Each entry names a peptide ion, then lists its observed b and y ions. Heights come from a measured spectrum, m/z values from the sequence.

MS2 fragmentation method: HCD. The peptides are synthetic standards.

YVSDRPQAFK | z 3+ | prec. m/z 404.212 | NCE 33
147.113 (94) "y1",
183.113 (2) "y3++",
263.139 (12) "b2",
294.181 (41) "y2",
365.218 (12) "y3",
373.719 (24) "y6++",
431.233 (5) "y7++",
459.227 (2) "b8++",
474.749 (100) "y8++",
493.277 (6) "y4",
524.283 (34) "y9++",
590.330 (21) "y5",
746.431 (5) "y6",
861.458 (10) "y7",
917.448 (1) "b8",
948.490 (29) "y8"

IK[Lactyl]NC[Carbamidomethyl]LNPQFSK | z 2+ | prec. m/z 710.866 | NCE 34
147.113 (14) "y1",
234.145 (16) "y2",
314.207 (35) "b2",
381.213 (27) "y3",
428.250 (10) "b3",
509.272 (5) "y4",
520.763 (4) "b8++",
606.325 (100) "y5",
720.367 (25) "y6",
833.452 (15) "y7"

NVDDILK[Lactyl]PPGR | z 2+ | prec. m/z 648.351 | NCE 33
175.119 (11) "y1",
214.119 (20) "b2",
232.140 (2) "y2",
329.146 (4) "b3",
329.193 (3) "y3",
426.246 (100) "y4",
444.173 (18) "b4",
557.257 (6) "b5",
626.362 (31) "y5",
670.341 (2) "b6",
739.446 (48) "y6",
852.530 (17) "y7",
870.457 (1) "b7",
967.557 (18) "y8",
1064.562 (2) "b9",
1082.584 (63) "y9"

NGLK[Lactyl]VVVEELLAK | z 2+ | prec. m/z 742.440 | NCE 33
147.113 (14) "y1",
172.072 (48) "b2",
218.150 (17) "y2",
285.156 (71) "b3",
331.234 (16) "y3",
342.208 (5) "b6++",
444.318 (16) "y4",
485.272 (36) "b4",
573.361 (14) "y5",
584.340 (15) "b5",
600.366 (2) "y10++",
669.387 (13) "b12++",
683.409 (13) "b6",
702.403 (23) "y6",
782.477 (10) "b7",
801.472 (46) "y7",
900.540 (100) "y8",
911.520 (1) "b8",
999.608 (90) "y9",
1040.562 (5) "b9",
1199.725 (54) "y10",
1312.809 (3) "y11"

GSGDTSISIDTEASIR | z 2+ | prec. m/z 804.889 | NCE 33
145.061 (6) "b2",
175.119 (15) "y1",
202.082 (1) "b3",
288.203 (3) "y2",
317.109 (7) "b4",
375.235 (3) "y3",
418.157 (6) "b5",
446.272 (8) "y4",
505.189 (4) "b6",
575.315 (4) "y5",
618.273 (2) "b7",
676.362 (22) "y6",
791.389 (28) "y7",
904.473 (22) "y8",
991.505 (100) "y9",
1104.589 (27) "y10",
1191.622 (28) "y11",
1292.669 (9) "y12",
1407.696 (1) "y13",
1464.718 (1) "y14"

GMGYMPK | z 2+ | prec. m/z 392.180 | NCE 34
147.113 (20) "y1",
189.069 (7) "b2",
244.166 (100) "y2",
246.091 (2) "b3",
375.206 (13) "y3",
538.269 (1) "y4",
595.291 (20) "y5"

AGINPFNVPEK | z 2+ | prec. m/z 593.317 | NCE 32
129.066 (17) "b2",
147.113 (58) "y1",
242.150 (34) "b3",
276.155 (10) "y2",
356.193 (11) "b4",
367.198 (5) "y6++",
373.208 (81) "y3",
415.724 (37) "y7++",
472.277 (17) "y4",
472.745 (9) "y8++",
586.320 (18) "y5",
600.314 (5) "b6",
733.388 (15) "y6",
813.425 (6) "b8",
830.441 (100) "y7",
944.484 (31) "y8",
1039.521 (1) "b10",
1114.589 (1) "y10"

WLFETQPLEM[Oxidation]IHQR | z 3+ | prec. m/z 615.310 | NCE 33
175.119 (17) "y1",
220.622 (1) "y3++",
300.171 (28) "b2",
303.178 (16) "y2",
350.682 (3) "y5++",
415.203 (3) "y6++",
440.236 (22) "y3",
447.239 (2) "b3",
471.745 (2) "y7++",
520.271 (48) "y8++",
553.320 (11) "y4",
576.282 (6) "b4",
584.301 (2) "y9++",
634.824 (4) "y10++",
699.346 (6) "y11++",
700.356 (13) "y5",
772.880 (8) "y12++",
829.398 (25) "y6",
942.483 (10) "y7",
1039.535 (100) "y8",
1167.594 (5) "y9",
1268.642 (7) "y10",
1397.684 (2) "y11"

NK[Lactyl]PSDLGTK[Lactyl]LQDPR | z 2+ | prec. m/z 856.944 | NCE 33
175.119 (5) "y1",
272.172 (100) "y2",
315.166 (36) "b2",
387.199 (1) "y3",
412.219 (2) "b3",
515.257 (2) "y4",
628.341 (3) "y5",
699.865 (3) "y12++",
727.362 (1) "b6",
799.923 (1) "y13++",
828.457 (4) "y6",
929.505 (4) "y7",
986.527 (15) "y8",
1099.611 (8) "y9",
1198.631 (1) "b10",
1214.638 (4) "y10",
1301.670 (5) "y11",
1398.722 (50) "y12"

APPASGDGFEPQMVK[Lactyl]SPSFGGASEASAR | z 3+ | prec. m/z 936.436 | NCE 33
169.097 (26) "b2",
175.119 (100) "y1",
266.150 (28) "b3",
596.267 (10) "b7",
620.300 (13) "y6",
800.357 (10) "b9",
805.380 (44) "y9",
891.428 (48) "y17++",
929.400 (38) "b10",
952.448 (20) "y10",
1039.480 (17) "y11",
1136.533 (90) "y12",
1154.511 (34) "b12",
1223.565 (66) "y13",
1285.552 (14) "b13",
1384.620 (14) "b14",
1423.681 (36) "y14",
1781.849 (20) "y17"

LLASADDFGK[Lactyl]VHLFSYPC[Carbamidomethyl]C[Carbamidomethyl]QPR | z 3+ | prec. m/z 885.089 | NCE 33
175.119 (13) "y1",
227.175 (100) "b2",
272.172 (12) "y2",
298.213 (16) "b3",
385.245 (5) "b4",
400.230 (7) "y3",
1041.980 (37) "y16++",
1099.493 (21) "y17++",
1270.589 (13) "y21++"

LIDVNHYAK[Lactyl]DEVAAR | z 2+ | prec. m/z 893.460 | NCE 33
175.119 (23) "y1",
227.175 (17) "b2",
246.156 (6) "y2",
317.193 (13) "y3",
342.202 (55) "b3",
416.262 (18) "y4",
441.271 (5) "b4",
545.304 (40) "y5",
555.314 (6) "b5",
616.307 (35) "y10++",
621.312 (3) "b10++",
660.331 (20) "y6",
673.328 (13) "y11++",
692.373 (19) "b6",
722.863 (15) "y12++",
780.376 (27) "y13++",
836.918 (11) "y14++",
855.436 (13) "b7",
860.447 (25) "y7",
926.473 (4) "b8",
931.484 (92) "y8",
1094.548 (100) "y9",
1231.607 (49) "y10",
1241.616 (7) "b10",
1345.650 (43) "y11",
1370.659 (5) "b11",
1444.718 (5) "y12",
1469.727 (3) "b12",
1540.764 (3) "b13",
1559.745 (14) "y13"

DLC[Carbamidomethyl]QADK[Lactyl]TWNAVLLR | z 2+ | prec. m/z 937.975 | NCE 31
175.119 (78) "y1",
229.118 (44) "b2",
288.203 (41) "y2",
401.287 (86) "y3",
500.355 (32) "y4",
502.721 (6) "b8++",
571.393 (27) "y5",
588.245 (6) "b5",
644.356 (8) "y10++",
685.436 (37) "y6",
871.515 (70) "y7",
972.562 (100) "y8",
1172.679 (53) "y9",
1287.706 (91) "y10",
1358.743 (57) "y11",
1375.595 (3) "b11",
1486.801 (24) "y12"

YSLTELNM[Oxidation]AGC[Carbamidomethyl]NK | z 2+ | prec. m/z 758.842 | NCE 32
147.113 (70) "y1",
251.103 (100) "b2",
261.156 (93) "y2",
364.187 (7) "b3",
465.234 (4) "b4",
478.208 (31) "y4",
633.794 (5) "y11++",
677.310 (6) "y12++",
707.361 (17) "b6"